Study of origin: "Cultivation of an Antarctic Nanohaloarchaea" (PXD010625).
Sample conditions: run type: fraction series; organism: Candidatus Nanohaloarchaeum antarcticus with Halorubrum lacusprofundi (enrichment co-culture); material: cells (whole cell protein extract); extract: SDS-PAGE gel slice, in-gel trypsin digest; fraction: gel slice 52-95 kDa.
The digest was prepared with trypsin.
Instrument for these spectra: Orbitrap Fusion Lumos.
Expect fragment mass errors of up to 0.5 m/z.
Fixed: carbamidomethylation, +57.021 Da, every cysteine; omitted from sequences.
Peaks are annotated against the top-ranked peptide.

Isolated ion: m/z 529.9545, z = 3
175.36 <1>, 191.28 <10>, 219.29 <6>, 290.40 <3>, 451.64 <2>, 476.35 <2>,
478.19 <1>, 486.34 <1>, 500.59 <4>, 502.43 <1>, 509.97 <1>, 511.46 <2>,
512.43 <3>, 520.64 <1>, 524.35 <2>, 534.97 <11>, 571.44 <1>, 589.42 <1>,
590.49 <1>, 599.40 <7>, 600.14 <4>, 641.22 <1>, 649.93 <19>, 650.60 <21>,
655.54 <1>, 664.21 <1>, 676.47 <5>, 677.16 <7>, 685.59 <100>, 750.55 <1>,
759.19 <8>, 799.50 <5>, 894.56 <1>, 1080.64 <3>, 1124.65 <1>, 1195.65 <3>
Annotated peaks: 191.28 -> a2, 219.29 -> b2, 534.97 -> y9²⁺, 599.40 -> y10²⁺, 649.93 -> y11²⁺ or b12²⁺, 676.47 -> y12-H2O²⁺, 685.59 -> y12²⁺, 759.19 -> y13²⁺, 799.50 -> y7
ID: AFATELRPLIGEDR
How sure: secure, 99%
Runners-up: none
PTMs: none
Molecular formula: C70H114N20O22
Precursor error: +0.0 ppm
Share of listed intensity explained: 70%
Bonds covered: 5 of 13
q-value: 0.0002
Observed mass: 1586.842 Da